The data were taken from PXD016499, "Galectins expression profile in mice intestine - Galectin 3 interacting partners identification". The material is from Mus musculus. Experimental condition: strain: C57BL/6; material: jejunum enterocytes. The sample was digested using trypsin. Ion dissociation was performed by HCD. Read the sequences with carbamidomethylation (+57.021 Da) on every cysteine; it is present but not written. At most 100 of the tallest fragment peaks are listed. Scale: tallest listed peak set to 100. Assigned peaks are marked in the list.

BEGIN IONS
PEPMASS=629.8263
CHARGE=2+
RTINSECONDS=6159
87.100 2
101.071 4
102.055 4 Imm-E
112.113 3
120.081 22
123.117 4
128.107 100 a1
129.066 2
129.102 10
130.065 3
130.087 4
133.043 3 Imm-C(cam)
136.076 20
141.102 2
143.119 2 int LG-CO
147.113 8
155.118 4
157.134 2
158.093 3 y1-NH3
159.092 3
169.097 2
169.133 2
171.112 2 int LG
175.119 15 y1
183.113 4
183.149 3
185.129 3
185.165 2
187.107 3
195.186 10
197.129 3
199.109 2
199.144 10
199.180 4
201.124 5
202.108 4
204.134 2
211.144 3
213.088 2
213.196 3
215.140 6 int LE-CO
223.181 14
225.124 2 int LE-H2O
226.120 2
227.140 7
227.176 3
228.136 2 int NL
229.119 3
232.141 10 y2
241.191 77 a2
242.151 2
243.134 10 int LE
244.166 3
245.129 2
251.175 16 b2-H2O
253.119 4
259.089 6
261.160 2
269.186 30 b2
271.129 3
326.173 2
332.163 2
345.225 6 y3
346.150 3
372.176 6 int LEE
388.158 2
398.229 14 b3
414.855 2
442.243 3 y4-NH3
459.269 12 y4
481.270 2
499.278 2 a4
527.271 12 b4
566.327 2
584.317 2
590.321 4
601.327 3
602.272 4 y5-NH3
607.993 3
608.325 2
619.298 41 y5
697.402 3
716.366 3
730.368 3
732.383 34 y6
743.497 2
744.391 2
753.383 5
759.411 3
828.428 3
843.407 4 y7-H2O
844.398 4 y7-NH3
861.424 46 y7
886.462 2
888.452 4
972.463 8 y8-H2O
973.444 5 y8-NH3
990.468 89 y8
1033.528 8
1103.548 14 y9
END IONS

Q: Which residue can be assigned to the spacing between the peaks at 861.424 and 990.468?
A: Spacing 129.044 -> glutamate (E), residue mass 129.043.

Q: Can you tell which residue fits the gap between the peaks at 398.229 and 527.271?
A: The observed gap, 129.042, agrees with the residue mass of glutamate (E), 129.043.

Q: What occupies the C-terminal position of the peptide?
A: Arginine (R).

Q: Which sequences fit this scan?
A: [Acetyl]-LLEEICNLGR, 90%

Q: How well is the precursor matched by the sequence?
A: m/z calculated: 629.8266. Resulting error: -0.5 ppm.

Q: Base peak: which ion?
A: What appears at m/z 128.107 is a1, namely the first residue (L), charge 1+, minus CO.

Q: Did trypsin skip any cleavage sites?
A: There are none.

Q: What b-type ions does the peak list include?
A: b2, b3 and b4.